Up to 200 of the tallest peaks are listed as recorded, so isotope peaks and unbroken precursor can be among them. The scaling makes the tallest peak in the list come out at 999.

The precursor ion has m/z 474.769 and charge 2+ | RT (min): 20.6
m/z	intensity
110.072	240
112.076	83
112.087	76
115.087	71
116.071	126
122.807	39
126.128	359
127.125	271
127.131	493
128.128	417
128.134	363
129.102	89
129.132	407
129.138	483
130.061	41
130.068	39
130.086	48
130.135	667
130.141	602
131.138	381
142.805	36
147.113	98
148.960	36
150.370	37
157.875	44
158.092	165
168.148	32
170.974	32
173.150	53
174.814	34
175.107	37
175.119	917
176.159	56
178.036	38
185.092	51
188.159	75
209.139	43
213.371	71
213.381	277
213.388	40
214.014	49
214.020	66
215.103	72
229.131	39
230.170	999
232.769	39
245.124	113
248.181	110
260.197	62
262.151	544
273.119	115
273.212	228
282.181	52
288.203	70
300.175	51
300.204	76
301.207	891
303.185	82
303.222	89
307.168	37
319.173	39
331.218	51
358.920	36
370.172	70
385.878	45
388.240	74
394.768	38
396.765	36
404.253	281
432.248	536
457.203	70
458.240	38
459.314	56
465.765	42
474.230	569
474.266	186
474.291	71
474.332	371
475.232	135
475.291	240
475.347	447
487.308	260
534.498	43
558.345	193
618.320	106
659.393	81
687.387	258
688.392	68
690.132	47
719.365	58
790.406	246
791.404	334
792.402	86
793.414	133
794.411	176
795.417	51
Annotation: 175.119 is y1 +R | 262.151 is y2 +S | 618.320 is y6 | 331.218 is b1 +(+229.16)-T | 388.240 is b2 +G | 487.308 is b3 +V | 558.345 is b4 +A | 687.387 is b5 +E | 158.092 is y1-NH3 | 245.124 is y2-NH3 | 303.222 is a1 | 459.314 is a3 | 659.393 is a5 | 465.765 is p-H2O(2+) | 112.087 is Imm-R-NH3 | 230.170 is tag ion | 126.128 is reporter | 127.125 is reporter | 127.131 is reporter | 128.128 is reporter | 128.134 is reporter | 129.132 is reporter | 129.138 is reporter | 130.135 is reporter | 130.141 is reporter | 131.138 is reporter | 688.392 is b5 isotope
Rank 1: (+229.16)-TGVAESR
Reliability: 0.99
Modified residues: a TMT 6/10/11-plex tag on the N-terminus | Calculated monoisotopic mass: 947.5239 Da | Share of listed intensity explained: 51% | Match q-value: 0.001 | Species: Equus caballus

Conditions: The sample was sourced from Equus caballus. Digestion was done with trypsin. Measurements were performed with Q Exactive HF as the instrument.